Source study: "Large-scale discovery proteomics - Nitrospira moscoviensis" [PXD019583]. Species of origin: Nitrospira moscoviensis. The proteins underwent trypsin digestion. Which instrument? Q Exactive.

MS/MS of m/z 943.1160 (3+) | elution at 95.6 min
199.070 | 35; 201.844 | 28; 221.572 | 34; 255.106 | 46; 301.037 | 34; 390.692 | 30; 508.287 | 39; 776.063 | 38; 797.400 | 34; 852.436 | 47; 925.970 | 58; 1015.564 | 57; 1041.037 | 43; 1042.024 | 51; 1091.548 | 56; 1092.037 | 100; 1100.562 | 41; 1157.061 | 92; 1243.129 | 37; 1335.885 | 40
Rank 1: DTAGGIMTTEFFSLPEDATAQEAIRR
Probability correct: 0.60
Observed mass: 2826.326 Da
Explained peaks:
  199.070 b2-H2O
  508.287 y9(2+)
  852.436 y15(2+)
  925.970 y16(2+)
  1015.564 y9
  1041.037 y18(2+)
  1091.548 y19(2+)
  1157.061 y20(2+)